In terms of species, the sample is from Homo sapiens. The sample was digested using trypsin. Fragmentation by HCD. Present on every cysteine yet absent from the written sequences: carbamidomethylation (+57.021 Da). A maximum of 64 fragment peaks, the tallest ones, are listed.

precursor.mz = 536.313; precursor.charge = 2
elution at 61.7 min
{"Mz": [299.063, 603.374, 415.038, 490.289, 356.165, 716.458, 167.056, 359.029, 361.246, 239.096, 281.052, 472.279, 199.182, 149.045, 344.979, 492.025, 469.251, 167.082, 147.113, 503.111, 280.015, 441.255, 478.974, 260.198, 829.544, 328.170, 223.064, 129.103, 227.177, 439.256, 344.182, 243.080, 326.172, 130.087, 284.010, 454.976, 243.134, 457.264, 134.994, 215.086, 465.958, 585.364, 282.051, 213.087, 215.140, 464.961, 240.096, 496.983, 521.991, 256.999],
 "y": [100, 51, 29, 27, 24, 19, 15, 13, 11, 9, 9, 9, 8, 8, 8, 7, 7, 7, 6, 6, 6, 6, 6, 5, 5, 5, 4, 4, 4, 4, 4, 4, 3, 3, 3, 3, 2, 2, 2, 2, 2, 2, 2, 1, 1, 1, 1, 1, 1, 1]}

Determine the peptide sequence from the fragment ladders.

At charge 2+, a precursor m/z of 536.313 gives a neutral mass of 1070.611 Da.

Reading from the C-terminal end, the y series starts at water plus a proton (19.018):
y1 147.113: +128.095 = K
y2 260.198: +113.085 = L/I
y3 361.246: +101.048 = T
y4 490.289: +129.043 = E
y5 603.374: +113.085 = L/I
y6 716.458: +113.084 = L/I
y7 829.544: +113.086 = L/I
What is left from the last y ion to MH+: 242.07 = a stretch of undetermined residues

The b-ion series, read from the N-terminus, with a start of 1.007 (one proton):
b? 243.080: +242.073 = a stretch of undetermined residues
b? 356.165: +113.085 = L/I
b? 469.251: +113.086 = L/I

Result: (242.073 Da)LLLETLK, incomplete where a mass is shown. Any L could be I.

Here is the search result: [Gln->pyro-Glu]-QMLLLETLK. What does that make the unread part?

[Gln->pyro-Glu]-QM accounts for the 242.073 gap (calc. 242.073).
Peptide mass: 1070.605 Da (calculated).

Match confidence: 99%
Peak assignments: 129.103 is y1-H2O, 130.087 is y1-NH3, 147.113 is y1, 215.086 is a2, 243.080 is b2, 260.198 is y2, 326.172 is LET-H2O internal, 328.170 is a3, 344.182 is LET internal, 356.165 is b3, 361.246 is y3, 441.255 is a4, 457.264 is LLET internal, 469.251 is b4, 472.279 is y4-H2O, 490.289 is y4, 585.364 is y5-H2O, 603.374 is y5, 716.458 is y6, 829.544 is y7